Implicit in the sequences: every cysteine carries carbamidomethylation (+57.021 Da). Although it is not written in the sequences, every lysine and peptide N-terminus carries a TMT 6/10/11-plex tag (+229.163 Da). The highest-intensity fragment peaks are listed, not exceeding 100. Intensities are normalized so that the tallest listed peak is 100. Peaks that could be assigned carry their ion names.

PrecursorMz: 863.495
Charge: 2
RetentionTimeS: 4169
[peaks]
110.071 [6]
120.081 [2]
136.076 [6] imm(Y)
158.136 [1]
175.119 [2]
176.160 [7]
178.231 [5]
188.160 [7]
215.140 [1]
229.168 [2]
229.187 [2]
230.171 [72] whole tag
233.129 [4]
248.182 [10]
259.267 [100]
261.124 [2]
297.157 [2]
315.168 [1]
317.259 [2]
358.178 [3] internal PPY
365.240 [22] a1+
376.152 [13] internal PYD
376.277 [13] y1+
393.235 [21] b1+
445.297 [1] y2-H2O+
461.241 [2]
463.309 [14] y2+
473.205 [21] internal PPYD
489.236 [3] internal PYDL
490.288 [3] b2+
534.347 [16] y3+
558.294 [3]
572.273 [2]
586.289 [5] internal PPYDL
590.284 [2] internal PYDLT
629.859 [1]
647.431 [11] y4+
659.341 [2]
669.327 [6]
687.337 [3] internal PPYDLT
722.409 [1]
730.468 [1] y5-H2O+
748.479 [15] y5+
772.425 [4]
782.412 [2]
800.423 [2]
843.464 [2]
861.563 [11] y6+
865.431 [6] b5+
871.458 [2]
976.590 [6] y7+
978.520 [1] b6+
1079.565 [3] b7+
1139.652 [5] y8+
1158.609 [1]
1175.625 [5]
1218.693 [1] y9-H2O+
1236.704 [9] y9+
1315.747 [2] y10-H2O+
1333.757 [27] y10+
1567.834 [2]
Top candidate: YPPYDLTLASK (prob. 0.99)
Modifications: only the fixed ones; Chemical formula: C76[13C]8H130N14[15N]2O22; Intensity explained: 62%; Protein: N-acetyl-alpha-D-glucosaminyl L-malate synthase (bshA, P42982); Location: 68-78; Taxon: Bacillus subtilis; Observed mass: 1724.975 Da

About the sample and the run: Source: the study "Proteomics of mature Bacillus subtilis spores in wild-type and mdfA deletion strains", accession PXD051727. Material from Bacillus subtilis PY79 was analysed. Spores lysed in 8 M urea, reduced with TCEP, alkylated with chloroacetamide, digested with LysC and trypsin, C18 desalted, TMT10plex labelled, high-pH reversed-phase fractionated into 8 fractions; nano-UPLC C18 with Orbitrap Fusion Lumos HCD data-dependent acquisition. Sample conditions: strain: PY79; material: mature spores; extract: high pH reversed-phase peptide fraction; fraction: 5. Digestion: trypsin.